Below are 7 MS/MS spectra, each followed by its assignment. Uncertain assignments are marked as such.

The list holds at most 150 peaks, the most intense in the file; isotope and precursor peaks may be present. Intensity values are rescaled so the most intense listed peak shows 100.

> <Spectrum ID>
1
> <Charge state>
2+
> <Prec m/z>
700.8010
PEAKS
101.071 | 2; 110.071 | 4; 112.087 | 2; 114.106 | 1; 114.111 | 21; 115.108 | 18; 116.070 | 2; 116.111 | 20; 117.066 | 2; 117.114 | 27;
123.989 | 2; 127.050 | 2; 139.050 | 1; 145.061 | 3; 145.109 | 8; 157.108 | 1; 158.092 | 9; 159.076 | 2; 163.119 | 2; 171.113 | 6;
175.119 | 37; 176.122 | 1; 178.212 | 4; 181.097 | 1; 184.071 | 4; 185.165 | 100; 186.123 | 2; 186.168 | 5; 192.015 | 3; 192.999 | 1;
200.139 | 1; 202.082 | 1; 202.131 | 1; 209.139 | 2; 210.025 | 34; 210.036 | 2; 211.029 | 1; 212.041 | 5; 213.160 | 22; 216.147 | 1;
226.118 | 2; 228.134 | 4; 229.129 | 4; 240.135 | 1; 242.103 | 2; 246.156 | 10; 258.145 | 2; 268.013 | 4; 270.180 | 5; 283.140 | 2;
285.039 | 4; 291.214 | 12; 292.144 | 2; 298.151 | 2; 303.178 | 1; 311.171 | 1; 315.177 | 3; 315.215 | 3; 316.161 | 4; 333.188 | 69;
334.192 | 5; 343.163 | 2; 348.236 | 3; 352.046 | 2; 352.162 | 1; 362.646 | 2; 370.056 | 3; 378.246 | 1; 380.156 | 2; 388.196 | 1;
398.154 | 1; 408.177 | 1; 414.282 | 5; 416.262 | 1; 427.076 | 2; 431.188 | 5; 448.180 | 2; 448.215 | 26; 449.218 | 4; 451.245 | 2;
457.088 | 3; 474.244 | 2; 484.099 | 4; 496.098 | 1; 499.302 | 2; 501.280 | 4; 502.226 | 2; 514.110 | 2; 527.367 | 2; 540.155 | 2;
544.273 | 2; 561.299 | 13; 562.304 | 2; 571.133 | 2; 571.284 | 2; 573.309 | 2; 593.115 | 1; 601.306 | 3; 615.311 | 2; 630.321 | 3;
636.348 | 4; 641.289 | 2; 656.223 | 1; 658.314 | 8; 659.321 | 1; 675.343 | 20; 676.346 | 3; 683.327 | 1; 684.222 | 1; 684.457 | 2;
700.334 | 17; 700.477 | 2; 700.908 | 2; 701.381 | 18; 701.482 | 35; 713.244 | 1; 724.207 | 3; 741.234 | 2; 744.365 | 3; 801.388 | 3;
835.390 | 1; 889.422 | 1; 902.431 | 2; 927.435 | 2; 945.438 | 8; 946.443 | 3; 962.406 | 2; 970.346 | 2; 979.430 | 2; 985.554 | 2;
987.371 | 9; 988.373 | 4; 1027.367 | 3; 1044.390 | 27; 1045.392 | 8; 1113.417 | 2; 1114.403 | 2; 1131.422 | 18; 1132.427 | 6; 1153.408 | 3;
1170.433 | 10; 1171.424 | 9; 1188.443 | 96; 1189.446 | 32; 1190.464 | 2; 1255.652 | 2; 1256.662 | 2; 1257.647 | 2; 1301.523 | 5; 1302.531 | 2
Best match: no peptide assigned

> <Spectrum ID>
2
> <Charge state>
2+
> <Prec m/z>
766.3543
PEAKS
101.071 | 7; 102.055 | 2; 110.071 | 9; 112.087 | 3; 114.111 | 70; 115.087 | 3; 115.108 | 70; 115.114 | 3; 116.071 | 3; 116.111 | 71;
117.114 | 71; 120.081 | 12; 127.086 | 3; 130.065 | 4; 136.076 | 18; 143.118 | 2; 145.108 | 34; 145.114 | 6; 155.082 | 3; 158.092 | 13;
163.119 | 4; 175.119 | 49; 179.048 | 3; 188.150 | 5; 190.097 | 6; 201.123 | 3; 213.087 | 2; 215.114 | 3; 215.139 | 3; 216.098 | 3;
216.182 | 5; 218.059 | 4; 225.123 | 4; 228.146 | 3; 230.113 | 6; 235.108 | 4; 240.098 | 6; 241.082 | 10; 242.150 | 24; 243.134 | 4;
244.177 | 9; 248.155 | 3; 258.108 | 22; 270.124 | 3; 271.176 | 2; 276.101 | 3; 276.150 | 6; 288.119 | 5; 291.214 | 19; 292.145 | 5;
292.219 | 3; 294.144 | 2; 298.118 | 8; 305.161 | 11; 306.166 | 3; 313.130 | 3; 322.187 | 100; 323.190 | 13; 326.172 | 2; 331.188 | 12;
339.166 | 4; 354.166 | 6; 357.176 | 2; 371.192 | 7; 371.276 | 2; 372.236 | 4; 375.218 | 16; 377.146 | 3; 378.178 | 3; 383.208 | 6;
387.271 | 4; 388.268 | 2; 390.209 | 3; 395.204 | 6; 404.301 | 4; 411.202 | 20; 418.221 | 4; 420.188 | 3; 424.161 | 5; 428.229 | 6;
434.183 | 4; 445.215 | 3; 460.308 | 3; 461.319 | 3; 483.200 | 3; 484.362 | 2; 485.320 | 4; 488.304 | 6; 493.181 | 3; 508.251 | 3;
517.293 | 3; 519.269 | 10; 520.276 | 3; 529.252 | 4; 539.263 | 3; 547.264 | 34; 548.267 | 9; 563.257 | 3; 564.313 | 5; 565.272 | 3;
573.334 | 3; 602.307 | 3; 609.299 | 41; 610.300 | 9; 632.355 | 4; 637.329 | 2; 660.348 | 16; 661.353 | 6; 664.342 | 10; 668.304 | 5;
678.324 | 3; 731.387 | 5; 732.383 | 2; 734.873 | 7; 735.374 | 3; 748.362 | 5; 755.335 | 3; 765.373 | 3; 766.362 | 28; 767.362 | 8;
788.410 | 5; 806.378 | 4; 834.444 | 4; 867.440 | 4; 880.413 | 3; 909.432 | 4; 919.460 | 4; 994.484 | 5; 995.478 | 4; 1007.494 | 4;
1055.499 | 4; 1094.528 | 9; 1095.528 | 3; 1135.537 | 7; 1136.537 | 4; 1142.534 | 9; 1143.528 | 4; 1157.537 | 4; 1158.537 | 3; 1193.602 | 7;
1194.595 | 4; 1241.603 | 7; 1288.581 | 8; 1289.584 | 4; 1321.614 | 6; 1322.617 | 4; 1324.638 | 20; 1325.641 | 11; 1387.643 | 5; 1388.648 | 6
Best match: no reliable match

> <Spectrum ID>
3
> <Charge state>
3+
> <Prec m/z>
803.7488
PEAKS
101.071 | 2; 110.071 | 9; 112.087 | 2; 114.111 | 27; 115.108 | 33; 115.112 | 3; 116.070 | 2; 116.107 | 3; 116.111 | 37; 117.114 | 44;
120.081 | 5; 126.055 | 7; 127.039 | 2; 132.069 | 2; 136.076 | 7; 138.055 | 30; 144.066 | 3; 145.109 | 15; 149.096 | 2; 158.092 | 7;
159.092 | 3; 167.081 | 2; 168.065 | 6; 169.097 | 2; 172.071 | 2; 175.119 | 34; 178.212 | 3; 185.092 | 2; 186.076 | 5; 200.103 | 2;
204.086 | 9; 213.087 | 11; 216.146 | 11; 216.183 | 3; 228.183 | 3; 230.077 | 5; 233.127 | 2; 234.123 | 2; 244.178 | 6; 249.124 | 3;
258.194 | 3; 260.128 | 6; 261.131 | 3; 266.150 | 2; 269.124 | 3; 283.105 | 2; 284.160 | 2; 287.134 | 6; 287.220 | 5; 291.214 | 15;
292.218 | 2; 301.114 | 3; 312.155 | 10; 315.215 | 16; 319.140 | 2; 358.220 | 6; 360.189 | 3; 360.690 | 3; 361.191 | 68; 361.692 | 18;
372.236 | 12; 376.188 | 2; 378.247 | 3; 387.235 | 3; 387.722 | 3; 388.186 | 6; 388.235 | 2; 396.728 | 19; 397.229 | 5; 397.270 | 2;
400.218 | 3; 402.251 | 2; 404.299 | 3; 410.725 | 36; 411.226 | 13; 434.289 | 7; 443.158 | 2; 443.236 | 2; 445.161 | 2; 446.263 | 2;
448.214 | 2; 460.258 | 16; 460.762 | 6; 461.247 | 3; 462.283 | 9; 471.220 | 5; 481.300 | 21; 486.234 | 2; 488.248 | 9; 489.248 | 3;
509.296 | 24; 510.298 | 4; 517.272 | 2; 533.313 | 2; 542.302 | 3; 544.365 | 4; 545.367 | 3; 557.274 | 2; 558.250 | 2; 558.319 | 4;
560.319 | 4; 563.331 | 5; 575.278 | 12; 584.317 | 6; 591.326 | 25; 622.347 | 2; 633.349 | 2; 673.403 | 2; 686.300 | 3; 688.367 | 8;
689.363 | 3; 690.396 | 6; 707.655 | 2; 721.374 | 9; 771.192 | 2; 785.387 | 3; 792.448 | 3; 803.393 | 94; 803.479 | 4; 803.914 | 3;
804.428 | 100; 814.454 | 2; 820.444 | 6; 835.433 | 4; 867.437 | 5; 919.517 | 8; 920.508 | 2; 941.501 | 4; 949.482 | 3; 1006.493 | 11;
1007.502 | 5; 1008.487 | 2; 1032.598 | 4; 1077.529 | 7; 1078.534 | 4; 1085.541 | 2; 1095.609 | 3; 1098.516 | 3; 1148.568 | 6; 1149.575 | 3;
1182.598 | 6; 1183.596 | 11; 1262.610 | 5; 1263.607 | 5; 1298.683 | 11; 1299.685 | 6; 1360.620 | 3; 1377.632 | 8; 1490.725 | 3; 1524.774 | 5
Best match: (itraq4)-VAGHPDVVINNAAGNFISPSER via the M+1 peak (90%)
Order not shown by the fragments: P5-D6, P19-E21
What each peak is: imm. H 110.071, imm. R-NH3 112.087, tag reporter 114.111, tag reporter 115.108, tag reporter 115.112, tag reporter 116.107, tag reporter 116.111, tag reporter 117.114, imm. F 120.081, whole tag 145.109, y1-NH3 158.092, SP-H2O internal 167.081, GN internal 172.071, y1 175.119, SP internal 185.092, AAG internal 200.103, PD internal 213.087, a1 216.183, b1 244.178, y2-NH3 287.134, a2 287.220, PDV internal 312.155, b2 315.215, GNF internal 319.140, b6++ 361.191, b6++ 13C 361.692, b3 372.236, b7++ 410.725, PDVV internal 411.226, b8++ 460.258, b8++ 13C 460.762, y4-NH3 471.220, a4 481.300, y4 488.248, y4 13C 489.248, b4 509.296, b4 13C 510.298, y5-H2O 557.274, y5-NH3 558.250, y5 575.278, y6 688.367, b6 721.374, a7 792.448, b7 820.444, y7 835.433, b8 919.517, y8 949.482, y9 1006.493, y9 13C 1007.502, b9 1032.598, y10 1077.529, y10 13C 1078.534, y11 1148.568, y11 13C 1149.575, y12 1262.610, y12 13C 1263.607

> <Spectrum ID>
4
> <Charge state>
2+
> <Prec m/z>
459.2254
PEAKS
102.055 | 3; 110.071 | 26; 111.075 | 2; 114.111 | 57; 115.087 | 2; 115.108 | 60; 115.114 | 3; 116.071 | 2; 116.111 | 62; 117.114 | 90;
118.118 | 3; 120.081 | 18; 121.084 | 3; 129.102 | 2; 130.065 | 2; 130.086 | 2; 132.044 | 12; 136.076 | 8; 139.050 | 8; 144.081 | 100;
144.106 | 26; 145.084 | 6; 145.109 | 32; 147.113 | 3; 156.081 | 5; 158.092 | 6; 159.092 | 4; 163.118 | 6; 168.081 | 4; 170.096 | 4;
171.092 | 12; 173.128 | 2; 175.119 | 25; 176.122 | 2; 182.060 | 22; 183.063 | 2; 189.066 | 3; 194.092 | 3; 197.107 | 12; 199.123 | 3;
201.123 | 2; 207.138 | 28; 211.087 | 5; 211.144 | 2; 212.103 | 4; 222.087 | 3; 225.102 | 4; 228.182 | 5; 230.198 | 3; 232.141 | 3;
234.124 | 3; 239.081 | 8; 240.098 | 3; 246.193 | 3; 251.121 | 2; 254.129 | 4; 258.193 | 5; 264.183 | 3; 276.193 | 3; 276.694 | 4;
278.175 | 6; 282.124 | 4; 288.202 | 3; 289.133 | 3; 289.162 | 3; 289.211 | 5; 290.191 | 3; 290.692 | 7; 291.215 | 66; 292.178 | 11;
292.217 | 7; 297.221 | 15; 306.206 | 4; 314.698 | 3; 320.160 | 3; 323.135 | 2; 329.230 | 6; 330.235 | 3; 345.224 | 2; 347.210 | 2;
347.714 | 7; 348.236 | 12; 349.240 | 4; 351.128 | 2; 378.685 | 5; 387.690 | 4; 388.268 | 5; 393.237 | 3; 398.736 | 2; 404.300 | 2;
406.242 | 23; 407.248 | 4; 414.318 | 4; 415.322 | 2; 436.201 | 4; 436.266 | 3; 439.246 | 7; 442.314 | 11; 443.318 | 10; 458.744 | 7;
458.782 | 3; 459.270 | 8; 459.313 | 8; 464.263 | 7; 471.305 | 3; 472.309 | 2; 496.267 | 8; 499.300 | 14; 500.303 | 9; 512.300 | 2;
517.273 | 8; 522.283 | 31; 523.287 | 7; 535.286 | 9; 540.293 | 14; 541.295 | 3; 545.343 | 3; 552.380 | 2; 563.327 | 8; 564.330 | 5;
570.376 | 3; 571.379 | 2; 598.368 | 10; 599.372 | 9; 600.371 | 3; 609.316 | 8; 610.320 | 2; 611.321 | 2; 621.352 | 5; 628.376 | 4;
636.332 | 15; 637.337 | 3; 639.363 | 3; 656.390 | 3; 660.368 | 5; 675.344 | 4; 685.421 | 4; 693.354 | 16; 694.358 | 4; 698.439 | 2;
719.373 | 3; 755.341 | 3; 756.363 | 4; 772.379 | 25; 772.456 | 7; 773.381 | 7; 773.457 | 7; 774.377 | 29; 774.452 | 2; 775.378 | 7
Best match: no peptide assigned

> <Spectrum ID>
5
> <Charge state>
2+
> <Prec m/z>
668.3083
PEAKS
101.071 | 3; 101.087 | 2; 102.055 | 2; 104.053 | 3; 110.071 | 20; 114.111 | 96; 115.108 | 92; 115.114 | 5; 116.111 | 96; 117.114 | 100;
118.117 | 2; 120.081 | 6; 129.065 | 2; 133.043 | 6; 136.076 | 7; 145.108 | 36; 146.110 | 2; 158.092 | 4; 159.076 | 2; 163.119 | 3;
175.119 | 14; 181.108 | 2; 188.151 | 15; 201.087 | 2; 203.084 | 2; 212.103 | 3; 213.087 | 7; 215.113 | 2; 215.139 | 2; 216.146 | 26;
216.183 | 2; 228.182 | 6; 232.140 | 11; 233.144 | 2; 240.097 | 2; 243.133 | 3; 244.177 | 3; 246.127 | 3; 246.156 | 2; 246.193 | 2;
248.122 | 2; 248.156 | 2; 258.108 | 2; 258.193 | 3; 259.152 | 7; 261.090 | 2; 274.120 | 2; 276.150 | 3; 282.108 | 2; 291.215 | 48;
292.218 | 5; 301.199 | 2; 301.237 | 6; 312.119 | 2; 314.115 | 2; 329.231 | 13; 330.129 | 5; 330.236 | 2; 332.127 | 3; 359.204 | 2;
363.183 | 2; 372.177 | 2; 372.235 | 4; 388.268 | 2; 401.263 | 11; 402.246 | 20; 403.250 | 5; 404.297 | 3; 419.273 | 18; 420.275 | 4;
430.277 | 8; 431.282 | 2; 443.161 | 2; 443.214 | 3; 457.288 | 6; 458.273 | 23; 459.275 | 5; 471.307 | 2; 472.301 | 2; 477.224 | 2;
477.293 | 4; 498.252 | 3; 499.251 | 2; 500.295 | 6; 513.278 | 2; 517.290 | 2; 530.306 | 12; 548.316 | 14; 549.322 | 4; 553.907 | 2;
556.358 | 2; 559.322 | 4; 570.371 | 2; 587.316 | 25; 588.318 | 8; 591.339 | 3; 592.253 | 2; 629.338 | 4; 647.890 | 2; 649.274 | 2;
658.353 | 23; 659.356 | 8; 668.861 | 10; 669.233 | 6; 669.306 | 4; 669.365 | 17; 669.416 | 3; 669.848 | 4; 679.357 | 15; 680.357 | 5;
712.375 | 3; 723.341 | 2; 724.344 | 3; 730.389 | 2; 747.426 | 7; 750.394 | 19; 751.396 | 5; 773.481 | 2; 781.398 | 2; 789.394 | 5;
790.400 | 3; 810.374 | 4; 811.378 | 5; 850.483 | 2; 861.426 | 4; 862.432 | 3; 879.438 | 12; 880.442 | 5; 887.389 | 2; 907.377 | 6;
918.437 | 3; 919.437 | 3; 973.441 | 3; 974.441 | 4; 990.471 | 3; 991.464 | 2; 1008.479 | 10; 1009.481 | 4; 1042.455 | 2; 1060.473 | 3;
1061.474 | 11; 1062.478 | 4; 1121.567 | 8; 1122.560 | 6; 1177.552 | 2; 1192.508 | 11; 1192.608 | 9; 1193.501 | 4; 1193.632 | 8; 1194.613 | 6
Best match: (itraq4)-MSYSGFSAEGR (80%)
What each peak is: imm. E 102.055, imm. M 104.053, tag reporter 114.111, tag reporter 115.108, tag reporter 115.114, tag reporter 116.111, tag reporter 117.114, tag reporter 13C 118.117, imm. F 120.081, imm. Y 136.076, whole tag 145.108, whole tag 13C 146.110, y1-NH3 158.092, y1 175.119, y2-NH3 215.113, y2 232.140, y2 13C 233.144, a1 248.156, b1 276.150, b2 363.183, a3 498.252, a3 13C 499.251, y7 723.341, y8 810.374, y9 973.441, y10-H2O 1042.455, y10 1060.473

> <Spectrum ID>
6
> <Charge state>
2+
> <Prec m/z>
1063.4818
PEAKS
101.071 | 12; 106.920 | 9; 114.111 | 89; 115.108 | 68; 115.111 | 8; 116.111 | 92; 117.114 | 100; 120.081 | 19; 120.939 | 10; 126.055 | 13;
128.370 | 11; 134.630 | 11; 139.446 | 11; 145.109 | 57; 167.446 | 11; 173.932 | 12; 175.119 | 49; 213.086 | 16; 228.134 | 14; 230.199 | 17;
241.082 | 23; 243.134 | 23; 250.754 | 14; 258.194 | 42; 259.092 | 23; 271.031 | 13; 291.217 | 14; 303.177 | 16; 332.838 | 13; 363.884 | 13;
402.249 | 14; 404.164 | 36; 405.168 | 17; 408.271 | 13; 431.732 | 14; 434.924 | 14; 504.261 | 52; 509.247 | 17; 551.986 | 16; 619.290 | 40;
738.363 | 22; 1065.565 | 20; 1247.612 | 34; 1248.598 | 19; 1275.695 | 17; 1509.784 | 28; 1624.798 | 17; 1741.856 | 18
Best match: unidentified

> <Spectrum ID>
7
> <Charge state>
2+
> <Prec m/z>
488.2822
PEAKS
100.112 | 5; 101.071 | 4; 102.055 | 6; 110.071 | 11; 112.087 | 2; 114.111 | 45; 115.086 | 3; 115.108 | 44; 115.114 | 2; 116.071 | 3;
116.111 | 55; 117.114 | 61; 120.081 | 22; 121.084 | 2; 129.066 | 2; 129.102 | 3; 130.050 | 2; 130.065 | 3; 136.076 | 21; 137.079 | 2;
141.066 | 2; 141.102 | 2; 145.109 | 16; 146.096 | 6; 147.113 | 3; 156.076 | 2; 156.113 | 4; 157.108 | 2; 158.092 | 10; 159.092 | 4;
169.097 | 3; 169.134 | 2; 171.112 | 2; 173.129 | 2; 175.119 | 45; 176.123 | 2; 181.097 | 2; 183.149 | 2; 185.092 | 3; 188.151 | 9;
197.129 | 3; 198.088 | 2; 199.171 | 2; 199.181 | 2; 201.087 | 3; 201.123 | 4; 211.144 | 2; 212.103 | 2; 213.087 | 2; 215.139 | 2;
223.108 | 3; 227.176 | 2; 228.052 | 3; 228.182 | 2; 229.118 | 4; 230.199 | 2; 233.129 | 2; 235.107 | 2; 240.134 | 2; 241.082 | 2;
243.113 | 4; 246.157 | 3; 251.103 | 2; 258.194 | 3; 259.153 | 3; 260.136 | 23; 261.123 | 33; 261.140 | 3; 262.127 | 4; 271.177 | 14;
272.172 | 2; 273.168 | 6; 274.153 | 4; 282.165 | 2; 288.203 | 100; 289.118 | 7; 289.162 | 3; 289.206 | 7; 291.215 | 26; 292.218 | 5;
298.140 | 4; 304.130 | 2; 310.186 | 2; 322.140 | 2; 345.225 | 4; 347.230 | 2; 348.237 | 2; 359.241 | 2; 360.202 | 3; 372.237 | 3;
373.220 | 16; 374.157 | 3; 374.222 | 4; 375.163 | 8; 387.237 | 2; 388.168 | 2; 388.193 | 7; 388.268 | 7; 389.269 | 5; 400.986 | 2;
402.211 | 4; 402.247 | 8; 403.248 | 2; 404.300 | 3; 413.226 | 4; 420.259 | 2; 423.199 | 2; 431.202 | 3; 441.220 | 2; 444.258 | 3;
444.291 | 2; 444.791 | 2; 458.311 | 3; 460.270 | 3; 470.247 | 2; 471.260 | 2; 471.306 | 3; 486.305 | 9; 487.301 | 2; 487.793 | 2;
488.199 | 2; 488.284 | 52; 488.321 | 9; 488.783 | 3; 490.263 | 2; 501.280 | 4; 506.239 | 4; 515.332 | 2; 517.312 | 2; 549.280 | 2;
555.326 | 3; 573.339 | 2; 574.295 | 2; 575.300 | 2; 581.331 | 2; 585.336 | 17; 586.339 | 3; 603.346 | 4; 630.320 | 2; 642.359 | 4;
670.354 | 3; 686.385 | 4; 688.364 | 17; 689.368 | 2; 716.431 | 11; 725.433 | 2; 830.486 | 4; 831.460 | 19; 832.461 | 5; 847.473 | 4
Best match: (itraq4)-DIISDIR (60%) or (itraq4)-DLLSDLR (15%)
What each peak is (best match): imm. R-NH3 112.087, tag reporter 114.111, tag reporter 115.108, tag reporter 115.114, tag reporter 116.111, tag reporter 117.114, whole tag 145.109, y1-H2O 157.108, y1-NH3 158.092, IS-CO internal 173.129, y1 175.119, y1 13C 176.123, II-CO internal 199.181, IS internal 201.123, II internal 227.176, DI internal 229.118, b1 260.136, b1 13C 261.140, y2-NH3 271.177, y2 288.203, y2 13C 289.206, a2 345.225, b2 373.220, b2 13C 374.222, a3 458.311, b3 486.305, precursor++ 488.284, precursor++ 13C 488.783, y4 490.263, b4-H2O 555.326, b4 573.339, y5-H2O 585.336, y5-H2O 13C 586.339, y5 603.346, b5-H2O 670.354, b5 688.364, b5 13C 689.368, y6 716.431

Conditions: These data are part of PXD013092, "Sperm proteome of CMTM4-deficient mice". The origin of the sample is Mus musculus. Pooled sperm proteins reduced with DTT, alkylated with iodoacetamide, trypsin digested overnight, iTRAQ labelled; analysed on a Q Exactive. Experimental condition: material: sperm; itraq mix: Cmtm4 knockout and wild type. Digested with trypsin. Run on Q Exactive.